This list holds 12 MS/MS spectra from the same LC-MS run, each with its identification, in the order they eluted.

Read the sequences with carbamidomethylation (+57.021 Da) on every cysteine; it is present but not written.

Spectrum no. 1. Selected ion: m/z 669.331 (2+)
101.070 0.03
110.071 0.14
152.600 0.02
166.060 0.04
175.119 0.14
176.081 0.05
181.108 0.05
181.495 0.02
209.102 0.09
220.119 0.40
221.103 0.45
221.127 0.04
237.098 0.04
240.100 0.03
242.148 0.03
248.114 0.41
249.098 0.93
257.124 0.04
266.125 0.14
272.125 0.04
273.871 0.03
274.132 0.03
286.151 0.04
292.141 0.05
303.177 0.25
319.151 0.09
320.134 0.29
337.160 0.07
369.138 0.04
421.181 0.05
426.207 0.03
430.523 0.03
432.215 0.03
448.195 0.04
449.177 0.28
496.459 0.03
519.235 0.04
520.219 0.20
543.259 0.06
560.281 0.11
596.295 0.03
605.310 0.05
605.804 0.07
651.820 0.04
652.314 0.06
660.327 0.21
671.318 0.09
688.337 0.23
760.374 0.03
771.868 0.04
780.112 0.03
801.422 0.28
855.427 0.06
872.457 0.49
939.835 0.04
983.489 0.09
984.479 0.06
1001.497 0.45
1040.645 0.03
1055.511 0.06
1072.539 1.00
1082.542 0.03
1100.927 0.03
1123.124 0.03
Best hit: QHAEALQQEQR (confidence 99%)
Explained peaks:
101.070	a1
110.071	imm. H
175.119	y1
181.108	internal HA-CO
209.102	internal HA
242.148	internal LQ
248.114	b2-H2O
249.098	b2-NH3
257.124	internal QQ
266.125	b2
272.125	internal AEA
286.151	y2-NH3
303.177	y2
319.151	b3-H2O
320.134	b3-NH3
337.160	b3
432.215	y3
448.195	b4-H2O
449.177	b4-NH3
519.235	b5-H2O
520.219	b5-NH3
543.259	y4-NH3
560.281	y4
596.295	y10-H2O^2+
605.310	y10^2+
660.327	precursor-H2O^2+
671.318	y5-NH3
688.337	y5
760.374	b7-H2O
801.422	y6
855.427	y7-NH3
872.457	y7
983.489	y8-H2O
984.479	y8-NH3
1001.497	y8
1055.511	y9-NH3
1072.539	y9

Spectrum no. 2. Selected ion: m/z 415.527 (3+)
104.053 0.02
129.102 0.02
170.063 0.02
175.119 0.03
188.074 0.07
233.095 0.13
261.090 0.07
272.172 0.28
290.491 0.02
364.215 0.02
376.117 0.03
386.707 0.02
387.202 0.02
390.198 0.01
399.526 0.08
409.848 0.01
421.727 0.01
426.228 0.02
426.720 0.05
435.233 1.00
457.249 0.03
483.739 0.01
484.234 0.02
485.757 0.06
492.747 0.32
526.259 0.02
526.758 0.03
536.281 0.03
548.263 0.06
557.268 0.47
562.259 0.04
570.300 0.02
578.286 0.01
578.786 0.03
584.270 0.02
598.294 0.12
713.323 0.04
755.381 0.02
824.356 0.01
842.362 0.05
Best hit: MEDPSGAREPR (confidence 99%)
Explained peaks:
104.053	imm. M
175.119	y1
233.095	a2
261.090	b2
272.172	y2
290.491	y8^3+
376.117	b3
386.707	y7^2+
409.848	precursor-NH3^3+
426.228	y8-H2O^2+
426.720	y8-NH3^2+
435.233	y8^2+
483.739	y9-H2O^2+
484.234	y9-NH3^2+
492.747	y9^2+
548.263	y10-H2O^2+
557.268	y10^2+
598.294	internal PSGARE
755.381	y7-NH3

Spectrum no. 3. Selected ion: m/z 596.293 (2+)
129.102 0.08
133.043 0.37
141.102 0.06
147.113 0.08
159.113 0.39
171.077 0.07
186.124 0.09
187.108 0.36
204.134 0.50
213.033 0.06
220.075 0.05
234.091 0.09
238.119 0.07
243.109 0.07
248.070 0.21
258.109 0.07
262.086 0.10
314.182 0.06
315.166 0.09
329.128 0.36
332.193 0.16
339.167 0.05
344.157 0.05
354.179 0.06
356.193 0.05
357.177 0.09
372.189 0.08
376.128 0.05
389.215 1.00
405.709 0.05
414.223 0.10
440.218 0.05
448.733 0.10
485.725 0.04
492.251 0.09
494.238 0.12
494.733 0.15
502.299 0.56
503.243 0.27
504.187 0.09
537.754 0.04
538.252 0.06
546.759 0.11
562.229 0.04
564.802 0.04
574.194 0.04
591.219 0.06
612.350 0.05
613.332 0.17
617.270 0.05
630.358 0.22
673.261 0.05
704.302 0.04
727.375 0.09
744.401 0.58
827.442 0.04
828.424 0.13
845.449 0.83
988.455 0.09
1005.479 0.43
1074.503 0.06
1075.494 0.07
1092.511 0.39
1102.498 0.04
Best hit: VSCTNQLGQGK (confidence 99%)
Explained peaks:
129.102	y1-H2O
133.043	imm. C(cam)
147.113	y1
159.113	a2
186.124	y2-H2O
187.108	b2
204.134	y2
220.075	internal SC-CO
234.091	internal CT-CO
243.109	internal NQ
248.070	internal SC
262.086	internal CT
314.182	y3-H2O
315.166	y3-NH3
329.128	b3-H2O
332.193	y3
344.157	internal TNQ
356.193	internal NQL
372.189	y4-NH3
376.128	internal CTN
389.215	y4
414.223	y8-H2O^2+
494.238	y9-H2O^2+
494.733	y9-NH3^2+
502.299	y5
503.243	y9^2+
504.187	internal CTNQ
537.754	y10-H2O^2+
546.759	y10^2+
562.229	b5
613.332	y6-NH3
630.358	y6
673.261	b6-NH3
727.375	y7-NH3
744.401	y7
827.442	y8-H2O
828.424	y8-NH3
845.449	y8
988.455	b9
1005.479	y9
1074.503	y10-H2O
1075.494	y10-NH3
1092.511	y10

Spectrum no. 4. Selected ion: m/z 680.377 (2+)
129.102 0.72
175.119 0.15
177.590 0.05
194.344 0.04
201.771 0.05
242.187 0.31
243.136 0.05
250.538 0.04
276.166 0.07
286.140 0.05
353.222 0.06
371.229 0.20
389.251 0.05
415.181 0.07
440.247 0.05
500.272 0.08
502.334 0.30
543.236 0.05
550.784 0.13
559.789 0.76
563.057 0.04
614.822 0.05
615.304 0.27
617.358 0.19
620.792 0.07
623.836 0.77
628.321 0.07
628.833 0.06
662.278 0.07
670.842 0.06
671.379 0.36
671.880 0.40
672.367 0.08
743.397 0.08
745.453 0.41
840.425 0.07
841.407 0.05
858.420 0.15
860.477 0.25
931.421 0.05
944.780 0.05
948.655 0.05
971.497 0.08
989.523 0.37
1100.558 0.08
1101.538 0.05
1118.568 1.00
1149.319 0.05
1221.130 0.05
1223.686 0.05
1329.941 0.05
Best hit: LKEEDKDIITR (confidence 99%)
Explained peaks:
175.119	y1
242.187	b2
276.166	y2
353.222	b3-H2O
371.229	b3
389.251	y3
500.272	b4
502.334	y4
550.784	y9-H2O^2+
559.789	y9^2+
615.304	b5
617.358	y5
623.836	y10^2+
671.379	precursor-H2O^2+
671.880	precursor-H2O^2+ iso1
743.397	b6
745.453	y6
858.420	b7
860.477	y7
971.497	b8
989.523	y8
1100.558	y9-H2O
1101.538	y9-NH3
1118.568	y9

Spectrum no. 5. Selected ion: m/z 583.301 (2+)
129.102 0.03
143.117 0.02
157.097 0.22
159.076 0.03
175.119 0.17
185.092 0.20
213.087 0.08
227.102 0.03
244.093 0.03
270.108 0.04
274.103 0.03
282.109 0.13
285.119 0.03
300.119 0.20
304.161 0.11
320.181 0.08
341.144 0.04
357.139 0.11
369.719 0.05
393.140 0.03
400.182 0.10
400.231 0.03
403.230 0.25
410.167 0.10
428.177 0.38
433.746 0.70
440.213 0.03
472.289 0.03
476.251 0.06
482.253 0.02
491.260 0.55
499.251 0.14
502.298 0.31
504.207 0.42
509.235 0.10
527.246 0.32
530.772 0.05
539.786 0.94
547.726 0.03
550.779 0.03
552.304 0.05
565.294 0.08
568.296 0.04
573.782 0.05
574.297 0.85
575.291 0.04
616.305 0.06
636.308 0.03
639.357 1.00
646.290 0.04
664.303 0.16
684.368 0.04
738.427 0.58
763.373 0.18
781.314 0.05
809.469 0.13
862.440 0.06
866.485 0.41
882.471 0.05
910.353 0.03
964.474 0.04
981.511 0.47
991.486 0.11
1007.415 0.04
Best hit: SPDGAVHVVER (confidence 99%)
Explained peaks:
157.097	a2
175.119	y1
185.092	b2
213.087	internal PD
244.093	internal DGA
270.108	internal PDG
282.109	b3-H2O
300.119	b3
304.161	y2
320.181	y5^2+
341.144	internal PDGA
357.139	b4
369.719	y6^2+
400.182	a5
403.230	y3
410.167	b5-H2O
428.177	b5
433.746	y8^2+
440.213	internal PDGAV
482.253	y9-H2O^2+
491.260	y9^2+
499.251	a6
502.298	y4
509.235	b6-H2O
527.246	b6
539.786	y10^2+
574.297	precursor-H2O^2+
636.308	a7
639.357	y5
646.290	b7-H2O
664.303	b7
738.427	y6
763.373	b8
809.469	y7
862.440	b9
866.485	y8
981.511	y9
991.486	b10

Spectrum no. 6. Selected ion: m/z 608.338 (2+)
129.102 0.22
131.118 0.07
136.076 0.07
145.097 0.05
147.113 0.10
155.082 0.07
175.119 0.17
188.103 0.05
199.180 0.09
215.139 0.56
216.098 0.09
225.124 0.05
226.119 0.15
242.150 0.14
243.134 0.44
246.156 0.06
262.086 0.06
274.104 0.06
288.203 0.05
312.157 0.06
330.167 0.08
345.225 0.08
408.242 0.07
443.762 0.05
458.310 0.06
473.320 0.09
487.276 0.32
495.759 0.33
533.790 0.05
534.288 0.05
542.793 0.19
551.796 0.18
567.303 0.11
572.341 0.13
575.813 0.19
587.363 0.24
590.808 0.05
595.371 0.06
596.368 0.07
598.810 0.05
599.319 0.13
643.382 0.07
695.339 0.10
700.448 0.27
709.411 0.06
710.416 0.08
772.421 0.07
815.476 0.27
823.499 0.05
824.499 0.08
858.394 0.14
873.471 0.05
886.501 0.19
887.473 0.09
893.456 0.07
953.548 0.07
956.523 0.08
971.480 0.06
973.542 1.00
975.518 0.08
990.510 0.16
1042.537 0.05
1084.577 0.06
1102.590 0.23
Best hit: IESADLNGKLR (confidence 99%)
Explained peaks:
175.119	y1
215.139	a2
225.124	b2-H2O
243.134	b2
274.104	internal SAD
288.203	y2
312.157	b3-H2O
330.167	b3
408.242	y7^2+
443.762	y8^2+
473.320	y4
487.276	y9^2+
542.793	y10-H2O^2+
551.796	y10^2+
587.363	y5
700.448	y6
815.476	y7
886.501	y8
956.523	y9-NH3
973.542	y9
1084.577	y10-H2O
1102.590	y10

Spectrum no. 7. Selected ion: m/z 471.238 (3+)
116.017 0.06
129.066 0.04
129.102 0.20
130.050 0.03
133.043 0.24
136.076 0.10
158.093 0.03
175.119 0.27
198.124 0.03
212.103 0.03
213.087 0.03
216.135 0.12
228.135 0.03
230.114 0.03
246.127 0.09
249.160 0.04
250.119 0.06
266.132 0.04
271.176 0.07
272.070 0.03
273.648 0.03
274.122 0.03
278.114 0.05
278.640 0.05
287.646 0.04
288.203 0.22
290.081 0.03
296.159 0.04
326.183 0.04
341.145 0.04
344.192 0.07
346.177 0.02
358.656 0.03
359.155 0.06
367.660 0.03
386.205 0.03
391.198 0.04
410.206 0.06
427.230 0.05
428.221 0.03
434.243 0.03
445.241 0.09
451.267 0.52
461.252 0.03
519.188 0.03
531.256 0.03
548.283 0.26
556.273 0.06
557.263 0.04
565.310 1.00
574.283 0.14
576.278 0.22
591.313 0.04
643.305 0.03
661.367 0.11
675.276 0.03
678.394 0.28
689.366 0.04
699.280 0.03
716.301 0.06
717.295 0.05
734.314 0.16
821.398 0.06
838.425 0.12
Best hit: SKQTECLNYIR (confidence 98%)
Explained peaks:
133.043	imm. C(cam)
136.076	imm. Y
158.093	y1-NH3
175.119	y1
198.124	b2-H2O
212.103	internal QT-H2O
216.135	b2
228.135	internal LN
230.114	internal QT
246.127	internal CL-CO
250.119	internal NY-CO
271.176	y2-NH3
272.070	internal EC-H2O
274.122	internal CL
278.114	internal NY
278.640	b5-H2O^2+
287.646	b5^2+
288.203	y2
290.081	internal EC
326.183	b3-H2O
341.145	internal QTE-H2O
344.192	b3
358.656	b6-H2O^2+
359.155	internal QTE
367.660	b6^2+
391.198	internal LNY
427.230	b4-H2O
434.243	y3-NH3
445.241	b4
451.267	y3
519.188	internal QTEC
548.283	y4-NH3
556.273	b5-H2O
565.310	y4
574.283	b5
661.367	y5-NH3
678.394	y5
716.301	b6-H2O
734.314	b6
821.398	y6-NH3
838.425	y6

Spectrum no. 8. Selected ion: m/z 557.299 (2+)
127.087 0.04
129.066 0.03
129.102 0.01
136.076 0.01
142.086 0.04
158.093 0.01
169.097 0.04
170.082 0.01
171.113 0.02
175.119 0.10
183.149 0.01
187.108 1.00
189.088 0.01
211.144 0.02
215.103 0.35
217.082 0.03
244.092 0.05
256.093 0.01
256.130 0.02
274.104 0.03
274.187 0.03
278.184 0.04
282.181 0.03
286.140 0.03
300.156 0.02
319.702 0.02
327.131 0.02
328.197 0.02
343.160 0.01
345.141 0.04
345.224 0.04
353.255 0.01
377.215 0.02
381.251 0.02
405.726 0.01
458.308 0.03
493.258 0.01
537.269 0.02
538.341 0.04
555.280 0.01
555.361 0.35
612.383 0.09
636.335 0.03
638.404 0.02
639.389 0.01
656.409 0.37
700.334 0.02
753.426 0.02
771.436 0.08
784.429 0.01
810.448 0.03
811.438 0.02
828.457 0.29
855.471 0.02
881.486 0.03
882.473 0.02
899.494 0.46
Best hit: DVAGDTPLAVR (confidence 99%)
Explained peaks:
129.066	internal AG
158.093	y1-NH3
171.113	internal VA
175.119	y1
183.149	internal PL-CO
187.108	a2
189.088	internal DT-CO
211.144	internal PL
215.103	b2
217.082	internal DT
244.092	internal AGD
256.093	internal GDT-H2O
274.104	internal GDT
274.187	y2
278.184	y5^2+
282.181	internal PLA
286.140	b3
319.702	y6-H2O^2+
328.197	y3-NH3
343.160	b4
345.141	internal AGDT
345.224	y3
377.215	y7-H2O^2+
381.251	internal PLAV
405.726	y8-H2O^2+
458.308	y4
555.361	y5
638.404	y6-H2O
656.409	y6
753.426	y7-H2O
771.436	y7
810.448	y8-H2O
811.438	y8-NH3
828.457	y8
881.486	y9-H2O
882.473	y9-NH3
899.494	y9

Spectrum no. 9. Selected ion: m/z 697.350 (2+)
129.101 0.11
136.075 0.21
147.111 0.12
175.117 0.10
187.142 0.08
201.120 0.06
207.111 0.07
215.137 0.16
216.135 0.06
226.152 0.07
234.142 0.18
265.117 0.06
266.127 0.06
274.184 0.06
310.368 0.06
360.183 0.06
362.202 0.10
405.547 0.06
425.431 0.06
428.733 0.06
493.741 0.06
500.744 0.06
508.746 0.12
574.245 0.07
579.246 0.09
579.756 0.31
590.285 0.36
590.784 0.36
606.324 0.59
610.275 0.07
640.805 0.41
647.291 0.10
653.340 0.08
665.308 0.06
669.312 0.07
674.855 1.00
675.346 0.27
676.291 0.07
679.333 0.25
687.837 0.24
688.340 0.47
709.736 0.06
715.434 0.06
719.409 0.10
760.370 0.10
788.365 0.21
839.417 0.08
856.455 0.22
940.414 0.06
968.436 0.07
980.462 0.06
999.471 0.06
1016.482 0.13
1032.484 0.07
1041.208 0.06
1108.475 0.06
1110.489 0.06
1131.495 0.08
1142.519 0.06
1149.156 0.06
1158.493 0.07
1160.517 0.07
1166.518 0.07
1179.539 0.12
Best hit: ITYCHLPFQSK (confidence 99%)
Explained peaks:
129.101	y1-H2O
136.075	imm. Y
147.111	y1
187.142	a2
215.137	b2
216.135	y2-H2O
234.142	y2
265.117	internal TY
360.183	b3-H2O
362.202	y3
428.733	y7^2+
508.746	y8^2+
590.285	y9^2+
590.784	y9^2+ iso1
606.324	y5
640.805	y10^2+
688.340	precursor-H2O^2+
719.409	y6
760.370	a6
788.365	b6
839.417	y7-NH3
856.455	y7
999.471	y8-NH3
1016.482	y8
1032.484	b8
1142.519	b9-H2O
1179.539	y9

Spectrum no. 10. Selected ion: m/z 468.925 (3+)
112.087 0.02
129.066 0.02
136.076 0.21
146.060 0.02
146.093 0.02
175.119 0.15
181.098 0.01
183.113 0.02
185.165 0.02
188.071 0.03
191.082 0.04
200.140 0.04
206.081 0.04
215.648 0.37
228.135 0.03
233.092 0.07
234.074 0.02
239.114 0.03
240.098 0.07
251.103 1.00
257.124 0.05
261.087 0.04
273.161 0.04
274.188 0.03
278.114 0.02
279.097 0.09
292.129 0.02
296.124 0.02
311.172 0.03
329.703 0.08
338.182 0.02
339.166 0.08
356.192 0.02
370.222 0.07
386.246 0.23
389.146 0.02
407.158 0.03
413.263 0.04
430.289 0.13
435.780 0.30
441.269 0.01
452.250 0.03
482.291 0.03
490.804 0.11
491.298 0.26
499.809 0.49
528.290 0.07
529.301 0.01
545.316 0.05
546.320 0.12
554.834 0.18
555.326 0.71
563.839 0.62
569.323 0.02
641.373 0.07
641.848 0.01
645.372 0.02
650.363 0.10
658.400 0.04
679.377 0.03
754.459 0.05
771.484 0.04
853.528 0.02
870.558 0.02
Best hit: DYQQVLLDVRR (confidence 99%)
Explained peaks:
112.087	imm. R-NH3
136.076	imm. Y
175.119	y1
200.140	internal QV-CO
215.648	y3^2+
228.135	internal QV
251.103	a2
257.124	internal QQ
261.087	b2-H2O
273.161	y4^2+
279.097	b2
292.129	internal YQ
329.703	y5^2+
356.192	internal QQV
386.246	y6^2+
389.146	b3-H2O
407.158	b3
413.263	y3-NH3
430.289	y3
435.780	y7^2+
441.269	internal VLLD
490.804	y8-H2O^2+
491.298	y8-NH3^2+
499.809	y8^2+
528.290	y4-NH3
545.316	y4
554.834	y9-H2O^2+
555.326	y9-NH3^2+
563.839	y9^2+
641.373	y5-NH3
645.372	y10^2+
658.400	y5
754.459	y6-NH3
771.484	y6
853.528	y7-NH3
870.558	y7

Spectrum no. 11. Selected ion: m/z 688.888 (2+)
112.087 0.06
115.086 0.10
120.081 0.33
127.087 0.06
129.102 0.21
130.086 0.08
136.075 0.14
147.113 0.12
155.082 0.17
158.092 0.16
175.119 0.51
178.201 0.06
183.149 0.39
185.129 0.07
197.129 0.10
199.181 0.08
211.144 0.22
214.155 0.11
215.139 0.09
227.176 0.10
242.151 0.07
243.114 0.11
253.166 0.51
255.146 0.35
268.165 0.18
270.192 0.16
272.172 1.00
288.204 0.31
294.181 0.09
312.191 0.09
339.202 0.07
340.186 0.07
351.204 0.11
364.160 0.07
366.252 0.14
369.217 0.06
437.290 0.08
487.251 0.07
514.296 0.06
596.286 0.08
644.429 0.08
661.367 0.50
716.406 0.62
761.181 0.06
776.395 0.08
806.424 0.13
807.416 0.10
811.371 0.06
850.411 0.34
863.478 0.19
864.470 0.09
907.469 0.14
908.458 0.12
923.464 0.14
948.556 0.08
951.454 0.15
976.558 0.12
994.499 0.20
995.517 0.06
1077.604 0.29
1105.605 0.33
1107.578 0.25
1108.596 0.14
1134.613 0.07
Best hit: LRLAFDFLEPR (confidence 99%)
Explained peaks:
112.087	imm. R-NH3
120.081	imm. F
158.092	y1-NH3
175.119	y1
185.129	internal LA
253.166	b2-NH3
255.146	y2-NH3
270.192	b2
272.172	y2
340.186	internal LEP
366.252	b3-NH3
437.290	b4-NH3
514.296	y4
661.367	y5
716.406	b6
776.395	y6
863.478	b7
923.464	y7
976.558	b8
994.499	y8
1077.604	a9
1105.605	b9
1107.578	y9

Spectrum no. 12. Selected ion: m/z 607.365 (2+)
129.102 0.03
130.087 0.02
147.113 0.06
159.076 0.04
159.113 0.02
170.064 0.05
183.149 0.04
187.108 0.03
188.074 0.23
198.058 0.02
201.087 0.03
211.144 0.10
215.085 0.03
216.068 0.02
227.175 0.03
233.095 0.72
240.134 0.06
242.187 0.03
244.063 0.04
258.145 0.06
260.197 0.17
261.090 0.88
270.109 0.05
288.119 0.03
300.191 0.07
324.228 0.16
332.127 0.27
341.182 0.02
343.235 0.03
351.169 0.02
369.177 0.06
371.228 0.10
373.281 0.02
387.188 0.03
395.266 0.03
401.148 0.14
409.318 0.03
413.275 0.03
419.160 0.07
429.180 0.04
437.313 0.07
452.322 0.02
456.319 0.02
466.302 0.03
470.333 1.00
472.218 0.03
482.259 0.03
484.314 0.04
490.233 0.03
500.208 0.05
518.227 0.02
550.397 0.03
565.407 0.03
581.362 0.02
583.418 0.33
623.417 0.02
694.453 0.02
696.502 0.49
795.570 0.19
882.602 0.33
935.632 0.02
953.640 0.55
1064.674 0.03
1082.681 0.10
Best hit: MEASVILPILK (confidence 99%)
Explained peaks:
129.102	y1-H2O
130.087	y1-NH3
147.113	y1
159.076	internal AS
159.113	internal SV-CO
183.149	internal LP-CO
187.108	internal SV
201.087	internal EA
211.144	internal LP
227.175	internal IL
233.095	a2
240.134	internal ASV-H2O
242.187	y2-H2O
258.145	internal ASV
260.197	y2
261.090	b2
270.109	internal EAS-H2O
288.119	internal EAS
300.191	internal SVI
324.228	internal ILP
332.127	b3
371.228	internal ASVI
373.281	y3
387.188	internal EASV
401.148	b4-H2O
413.275	internal SVIL
419.160	b4
437.313	internal ILPI
452.322	y4-H2O
470.333	y4
490.233	a5
518.227	b5
583.418	y5
696.502	y6
795.570	y7
882.602	y8
935.632	y9-H2O
953.640	y9
1064.674	y10-H2O
1082.681	y10

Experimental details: Fragment ions were generated by HCD. Material: synthetic peptides.